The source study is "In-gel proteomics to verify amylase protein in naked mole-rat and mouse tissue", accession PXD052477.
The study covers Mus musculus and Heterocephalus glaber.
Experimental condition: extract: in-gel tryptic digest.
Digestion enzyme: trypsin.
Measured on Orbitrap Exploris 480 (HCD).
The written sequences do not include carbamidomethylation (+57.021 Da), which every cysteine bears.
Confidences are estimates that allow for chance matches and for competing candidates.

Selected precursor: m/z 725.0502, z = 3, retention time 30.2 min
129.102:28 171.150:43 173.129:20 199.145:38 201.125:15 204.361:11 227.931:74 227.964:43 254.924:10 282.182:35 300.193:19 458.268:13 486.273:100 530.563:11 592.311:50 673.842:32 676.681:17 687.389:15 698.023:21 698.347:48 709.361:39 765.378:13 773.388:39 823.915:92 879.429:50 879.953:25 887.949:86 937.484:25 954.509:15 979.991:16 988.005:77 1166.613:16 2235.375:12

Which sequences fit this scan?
{"VVTVQTQAYPDQRPGTSGLR": "99%"}

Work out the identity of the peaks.
171.150 = a2, 173.129 = int. VT-CO, 199.145 = b2, 201.125 = int. VT, 282.182 = b3-H2O, 300.193 = b3, 486.273 = y9^2+, 592.311 = y11^2+, 673.842 = y12^2+, 687.389 = y7, 709.361 = y13^2+, 773.388 = y14^2+, 823.915 = y15^2+, 879.429 = y16-NH3^2+, 887.949 = y16^2+, 937.484 = y17^2+, 954.509 = y9-NH3, 988.005 = y18^2+, 1166.613 = y11-NH3

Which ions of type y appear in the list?
y7, y9, y11, y12, y13, y14, y15, y16, y17 and y18.

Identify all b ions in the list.
b2 and b3.

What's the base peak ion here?
m/z 486.273 is assigned as y9^2+, that is, the last 9 residues (QRPGTSGLR), charge 2+.